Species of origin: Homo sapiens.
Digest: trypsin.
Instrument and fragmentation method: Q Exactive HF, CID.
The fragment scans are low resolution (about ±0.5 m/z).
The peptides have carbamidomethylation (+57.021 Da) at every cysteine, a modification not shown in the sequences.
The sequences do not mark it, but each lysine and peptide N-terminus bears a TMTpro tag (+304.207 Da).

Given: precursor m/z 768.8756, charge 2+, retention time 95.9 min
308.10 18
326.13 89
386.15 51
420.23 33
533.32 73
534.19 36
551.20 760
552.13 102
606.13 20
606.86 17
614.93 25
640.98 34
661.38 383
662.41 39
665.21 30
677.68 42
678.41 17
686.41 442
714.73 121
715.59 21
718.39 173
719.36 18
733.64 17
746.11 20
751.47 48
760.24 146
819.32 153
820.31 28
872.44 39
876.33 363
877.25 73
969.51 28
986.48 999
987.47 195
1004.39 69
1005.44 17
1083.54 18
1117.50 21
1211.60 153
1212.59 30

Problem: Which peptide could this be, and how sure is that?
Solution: DIQGPGNPQCF
Confidence: confident, 99%

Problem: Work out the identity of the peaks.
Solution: y2-H2O 308.10 | y2 326.13 | b1 420.23 | b2 533.32 | y4 551.20 | y4+i 552.13 | b3 661.38 | b3+i 662.41 | y5 665.21 | b4 718.39 | b4+i 719.36 | y7 819.32 | y7+i 820.31 | b6 872.44 | y8 876.33 | y8+i 877.25 | b7-NH3 969.51 | b7 986.48 | b7+i 987.47 | y9 1004.39 | y9+i 1005.44 | b8 1083.54 | y10 1117.50 | b9 1211.60 | b9+i 1212.59